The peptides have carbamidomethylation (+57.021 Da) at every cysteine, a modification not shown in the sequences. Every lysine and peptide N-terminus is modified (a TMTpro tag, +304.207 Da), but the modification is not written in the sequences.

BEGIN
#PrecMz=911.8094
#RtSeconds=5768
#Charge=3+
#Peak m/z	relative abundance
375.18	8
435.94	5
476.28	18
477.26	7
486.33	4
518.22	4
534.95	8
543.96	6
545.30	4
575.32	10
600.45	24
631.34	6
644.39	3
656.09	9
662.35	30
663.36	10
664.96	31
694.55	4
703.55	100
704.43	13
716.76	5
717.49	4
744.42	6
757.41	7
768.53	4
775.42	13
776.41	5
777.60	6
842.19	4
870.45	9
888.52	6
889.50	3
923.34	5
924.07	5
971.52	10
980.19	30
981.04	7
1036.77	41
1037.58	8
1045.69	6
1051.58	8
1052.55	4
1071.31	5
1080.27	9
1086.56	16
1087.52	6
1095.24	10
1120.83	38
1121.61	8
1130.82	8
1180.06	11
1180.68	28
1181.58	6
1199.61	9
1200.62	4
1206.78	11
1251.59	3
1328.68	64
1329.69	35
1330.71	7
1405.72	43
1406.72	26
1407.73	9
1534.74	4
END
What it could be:
#1 TSYTLTDLEPGAEYIISVTAER (prob. 0.99)
Modified residues: only the fixed ones | Theoretical neutral mass: 2732.4081 Da | Intensity explained: 80% | Cleavages seen: 14 of 21 | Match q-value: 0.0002 | Source protein: Tenascin-R (TNR, Q92752) | Protein positions: 737-758 | Species: Homo sapiens | Order not fixed by the main ion series: T1-L5, P10-G11, A20-R22
Interpreted peaks:
| m/z | ion |
|---|---|
| 703.55 | y13(2+) |
| 1328.68 | b9 |
| 1405.72 | y13 |
| 1036.77 | b16(2+) |
| 1120.83 | y20(2+) or b18-H2O(2+) |
| 1329.69 | b9+i |
| 664.96 | b9(2+) |
| 980.19 | b15(2+) or y18-H2O(2+) |
| 662.35 | y6 |
| 1180.68 | y10 |
| 1406.72 | y13+i |
| 600.45 | b8(2+) |
| 476.28 | y4 |
| 1086.56 | b7 |
| 775.42 | y7 |
| 1206.78 | b20-H2O(2+) |
| 1180.06 | b19(2+) |
| 663.36 | y6+i |
| 971.52 | b6 |
| 575.32 | y5 |
| 1199.61 | b8 |
| 1080.27 | b17(2+) |
| 870.45 | b5 |
| 375.18 | y3 |
| 1051.58 | y9 |
| 477.26 | y4+i |
| 888.52 | y8 |
| 1087.52 | b7+i |
| 777.60 | b12(2+) |
| 776.41 | y7+i |
| 1534.74 | y14 |
| 694.55 | y13-H2O(2+) |
| 1200.62 | b8+i |
| 1052.55 | y9+i |
| 889.50 | y8+i |
| 644.39 | y6-H2O |
| 1251.59 | y11 |

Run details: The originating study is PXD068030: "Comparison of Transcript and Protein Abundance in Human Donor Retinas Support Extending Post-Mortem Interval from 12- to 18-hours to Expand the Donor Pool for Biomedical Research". Species: Homo sapiens. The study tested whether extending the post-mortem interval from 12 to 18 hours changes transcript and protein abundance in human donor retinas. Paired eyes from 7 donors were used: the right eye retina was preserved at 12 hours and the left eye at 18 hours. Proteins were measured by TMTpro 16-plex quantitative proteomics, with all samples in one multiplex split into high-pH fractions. Sample conditions: material: retina (macular punch inferior to fovea); mixed in multiplex: post-mortem interval 12 h and 18 h, 7 donors; fraction: high pH fraction 24% acetonitrile. Proteins were subjected to digestion with trypsin. How were the spectra acquired? On Orbitrap Eclipse, using CID. MS2 resolution: low (0.5 m/z tolerance).